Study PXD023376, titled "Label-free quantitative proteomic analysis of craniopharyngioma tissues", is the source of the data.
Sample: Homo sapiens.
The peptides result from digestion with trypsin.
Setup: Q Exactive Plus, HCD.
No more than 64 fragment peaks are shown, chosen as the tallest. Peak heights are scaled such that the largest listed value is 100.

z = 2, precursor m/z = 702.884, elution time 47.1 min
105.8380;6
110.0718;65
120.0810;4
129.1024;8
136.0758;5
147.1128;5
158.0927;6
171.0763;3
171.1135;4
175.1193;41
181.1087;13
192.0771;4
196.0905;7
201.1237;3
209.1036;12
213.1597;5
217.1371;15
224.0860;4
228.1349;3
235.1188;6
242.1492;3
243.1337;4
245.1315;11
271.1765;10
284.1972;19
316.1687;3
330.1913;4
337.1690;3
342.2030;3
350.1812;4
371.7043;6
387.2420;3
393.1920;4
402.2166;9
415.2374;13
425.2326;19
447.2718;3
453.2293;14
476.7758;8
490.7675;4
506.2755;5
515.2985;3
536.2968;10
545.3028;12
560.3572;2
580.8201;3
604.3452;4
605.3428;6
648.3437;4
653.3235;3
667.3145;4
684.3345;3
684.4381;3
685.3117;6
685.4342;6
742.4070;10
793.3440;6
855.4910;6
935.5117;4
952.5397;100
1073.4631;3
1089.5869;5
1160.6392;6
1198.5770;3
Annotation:
| m/z | ion |
|---|---|
| 175.1193 | y1 +R |
| 393.1920 | y3 +SM |
| 506.2755 | y4 +I |
| 605.3428 | y5 +V |
| 742.4070 | y6 +H |
| 371.7043 | y6++ |
| 855.4910 | y7 +L |
| 952.5397 | y8 +P |
| 476.7758 | y8++ |
| 1089.5869 | y9 +H |
| 545.3028 | y9++ |
| 1160.6392 | y10 +A |
| 580.8201 | y10++ |
| 245.1315 | b2 +ML |
| 316.1687 | b3 +A |
| 453.2293 | b4 +H |
| 158.0927 | y1-NH3 |
| 935.5117 | y8-NH3 |
| 536.2968 | y9-H2O++ |
| 217.1371 | a2 |
| 425.2326 | a4 |
| 181.1087 | int. AH-CO |
| 201.1237 | int. IS |
| 209.1036 | int. AH |
| 213.1597 | int. VI |
| 235.1188 | int. HP |
| 447.2718 | int. PLHV |
| 560.3572 | int. PLHVI |
| 110.0718 | immonium H |
Proposed sequence: MLAHPLHVISMR
Posterior probability: 0.99
Modifications: none
Formula: C62H105N19O14S2
Calculated monoisotopic mass: 1403.7530 Da
Share of listed intensity explained: 69%
Protein: Mitochondrial carrier homolog 1 (MTCH1, Q9NZJ7)
Position in protein: 210-221